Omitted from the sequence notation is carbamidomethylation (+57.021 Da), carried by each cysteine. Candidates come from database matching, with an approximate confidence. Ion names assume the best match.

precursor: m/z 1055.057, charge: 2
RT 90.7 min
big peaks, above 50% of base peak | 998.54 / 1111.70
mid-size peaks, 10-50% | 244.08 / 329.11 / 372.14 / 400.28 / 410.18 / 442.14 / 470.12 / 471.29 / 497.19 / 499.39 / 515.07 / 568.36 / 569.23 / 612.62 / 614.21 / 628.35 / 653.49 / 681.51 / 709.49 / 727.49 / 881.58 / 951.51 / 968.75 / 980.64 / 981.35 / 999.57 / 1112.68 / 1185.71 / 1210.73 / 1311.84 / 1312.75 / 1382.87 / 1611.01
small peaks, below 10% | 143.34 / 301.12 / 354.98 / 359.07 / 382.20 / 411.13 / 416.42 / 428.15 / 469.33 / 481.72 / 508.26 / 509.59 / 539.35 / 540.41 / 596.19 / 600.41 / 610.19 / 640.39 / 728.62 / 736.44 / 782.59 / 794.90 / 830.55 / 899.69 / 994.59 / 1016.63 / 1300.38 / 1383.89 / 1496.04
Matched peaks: {"y7": 830.55, "y10": 1111.70, "y11": 1210.73, "y12": 1311.84, "y13": 1382.87, "y14": 1496.04, "y15": 1611.01, "b4": 329.11, "b5": 400.28, "b6": 499.39, "b8": 727.49, "b10": 899.69, "b5-H2O": 382.20, "b8-H2O": 709.49, "b10-H2O": 881.58, "a4": 301.12, "a6": 471.29, "b11-H2O or y9-H2O": 980.64, "y9 or b11": 998.54, "b8 isotope": 728.62, "y10 isotope": 1112.68, "y12 isotope": 1312.75, "y13 isotope": 1383.89}
Peptide matches:
1. VGGDAVDIATVLPALEETNPK 0.99
Modifications: none
Calculated monoisotopic mass: 2108.1001 Da
Explained intensity: 54%
Precursor neutral mass: 2108.099 Da

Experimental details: The sample analysed here came from Methylorubrum extorquens PA1. Sample conditions: strain: PA1; material: bacterial cells. The proteins had been digested by trypsin. MS/MS on Orbitrap Fusion, fragmentation by HCD. MS2 resolution: low (0.5 m/z tolerance).